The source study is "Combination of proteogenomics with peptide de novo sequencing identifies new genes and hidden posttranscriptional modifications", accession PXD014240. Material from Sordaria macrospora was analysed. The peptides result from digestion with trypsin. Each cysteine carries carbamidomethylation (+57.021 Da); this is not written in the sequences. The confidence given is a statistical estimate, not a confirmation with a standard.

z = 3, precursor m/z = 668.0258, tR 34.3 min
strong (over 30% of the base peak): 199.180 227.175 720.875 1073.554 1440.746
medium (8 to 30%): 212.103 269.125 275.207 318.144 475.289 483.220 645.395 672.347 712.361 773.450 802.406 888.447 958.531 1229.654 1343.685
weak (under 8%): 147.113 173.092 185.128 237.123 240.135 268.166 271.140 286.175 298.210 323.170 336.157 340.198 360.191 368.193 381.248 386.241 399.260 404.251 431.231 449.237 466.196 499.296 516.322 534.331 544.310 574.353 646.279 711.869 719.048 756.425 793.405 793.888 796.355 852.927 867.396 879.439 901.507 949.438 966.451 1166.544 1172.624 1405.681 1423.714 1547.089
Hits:
1. LLATYPNGVDGQQAVAEKK, 99%
Modifications: none
Elemental formula: C88H144N24O29
Precursor error: +1.2 ppm
Bonds covered: 17 of 18
Protein: phosphoserine transaminase (SMACR_04494, A0A8S9A163)
Position in protein: 320-338
Species: Sordaria macrospora
Fragment matches: {"y1": 147.113, "int AT": 173.092, "int LA": 185.128, "a2": 199.180, "int PN": 212.103, "b2": 227.175, "int LAT-18": 268.166, "int PNG": 269.125, "int NGV": 271.140, "y2": 275.207, "int LAT": 286.175, "b3": 298.210, "int ATY-18": 318.144, "int ATY": 336.157, "int PNGV": 368.193, "b4-18": 381.248, "y3-18": 386.241, "b4": 399.260, "y3": 404.251, "int LATY": 449.237, "y4": 475.289, "int PNGVD": 483.220, "b5-18": 544.310, "y5": 574.353, "y6": 645.395, "y13(2+)": 672.347, "y14-18(2+)": 711.869, "y14-17(2+)": 712.361, "y14(2+)": 720.875, "y7-17": 756.425, "y7": 773.450, "y15-18(2+)": 793.405, "y15-17(2+)": 793.888, "y15(2+)": 802.406, "y16(2+)": 852.927, "y17-18(2+)": 879.439, "y17(2+)": 888.447, "y8": 901.507, "y9": 958.531, "y10": 1073.554, "y11": 1172.624, "y12": 1229.654, "y13": 1343.685, "y14-17": 1423.714, "y14": 1440.746}